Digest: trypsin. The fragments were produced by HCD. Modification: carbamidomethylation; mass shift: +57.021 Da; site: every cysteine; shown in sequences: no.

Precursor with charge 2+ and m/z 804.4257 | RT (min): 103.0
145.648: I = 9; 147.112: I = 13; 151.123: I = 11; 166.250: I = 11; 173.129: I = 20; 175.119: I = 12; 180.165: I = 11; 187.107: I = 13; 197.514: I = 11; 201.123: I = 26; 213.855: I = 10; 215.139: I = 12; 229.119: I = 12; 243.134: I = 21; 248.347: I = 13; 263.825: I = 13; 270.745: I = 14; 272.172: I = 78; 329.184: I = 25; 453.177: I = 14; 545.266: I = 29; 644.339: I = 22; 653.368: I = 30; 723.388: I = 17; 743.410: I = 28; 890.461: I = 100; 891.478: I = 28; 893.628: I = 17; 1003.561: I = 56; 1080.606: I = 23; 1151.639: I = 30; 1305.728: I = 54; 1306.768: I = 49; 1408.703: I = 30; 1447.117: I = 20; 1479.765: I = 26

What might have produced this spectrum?
KAEEFLFVVGSEPR (0.99)

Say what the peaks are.
- 175.119: y1
- 272.172: y2
- 545.266: y5
- 644.339: y6
- 743.410: y7
- 890.461: y8
- 1003.561: y9
- 1408.703: y12
- 1479.765: y13
- 329.184: b3

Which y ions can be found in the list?
y1, y2, y5, y6, y7, y8, y9, y12 and y13.

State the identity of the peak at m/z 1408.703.
m/z 1408.703: y12, the last 12 residues (EEFLFVVGSEPR), charge 1+.

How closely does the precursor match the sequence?
Referenced to the computed m/z of 804.4250, the error is +0.8 ppm.

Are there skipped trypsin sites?
Missed cleavage count: 1; located after K1.